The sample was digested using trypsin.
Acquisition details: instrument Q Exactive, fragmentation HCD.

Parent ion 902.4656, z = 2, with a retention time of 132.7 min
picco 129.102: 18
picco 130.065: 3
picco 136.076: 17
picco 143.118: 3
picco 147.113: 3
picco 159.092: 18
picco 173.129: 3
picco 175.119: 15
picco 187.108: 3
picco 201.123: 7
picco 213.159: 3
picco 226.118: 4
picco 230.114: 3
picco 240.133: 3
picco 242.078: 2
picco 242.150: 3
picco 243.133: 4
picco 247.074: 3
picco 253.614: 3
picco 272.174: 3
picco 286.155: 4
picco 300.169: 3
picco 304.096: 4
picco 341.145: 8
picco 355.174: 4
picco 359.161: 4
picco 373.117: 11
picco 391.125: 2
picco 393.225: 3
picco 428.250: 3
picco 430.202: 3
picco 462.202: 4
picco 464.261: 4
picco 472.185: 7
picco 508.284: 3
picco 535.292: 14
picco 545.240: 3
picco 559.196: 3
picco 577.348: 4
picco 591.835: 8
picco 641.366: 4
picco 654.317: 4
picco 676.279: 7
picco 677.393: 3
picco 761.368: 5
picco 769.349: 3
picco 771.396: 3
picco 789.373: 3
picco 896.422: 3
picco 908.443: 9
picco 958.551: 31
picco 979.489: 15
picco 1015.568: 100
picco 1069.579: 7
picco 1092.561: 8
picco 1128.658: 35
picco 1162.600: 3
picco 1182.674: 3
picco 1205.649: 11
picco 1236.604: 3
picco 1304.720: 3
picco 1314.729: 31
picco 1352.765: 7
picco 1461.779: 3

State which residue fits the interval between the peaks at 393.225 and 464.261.
Difference 71.036, in line with alanine (A) (residue mass 71.037).

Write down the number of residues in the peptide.
17 residues long.

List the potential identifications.
MDGSVWLGPNAVLAFAR
Match probability: 99%

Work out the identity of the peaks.
y1 +R	175.119
y3 +FA	393.225
y4 +A	464.261
y5 +L	577.348
y9	958.551
y10 +G	1015.568
y10++	508.284
y11 +L	1128.658
y12 +W	1314.729
b2 +MD	247.074
b3 +G	304.096
b4 +S	391.125
b6 +VW	676.279
b7 +L	789.373
b4-H2O	373.117
b5-H2O	472.185
a7	761.368
internal SV	187.108
internal VL	213.159
internal WL-CO	272.174
internal VW	286.155
internal WL	300.169
immonium W	159.092

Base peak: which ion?
For m/z 1015.568, the assignment is y10: the last 10 residues (GPNAVLAFAR), charge 1+.

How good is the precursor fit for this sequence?
Theory gives m/z 902.4642; the error is then +1.6 ppm.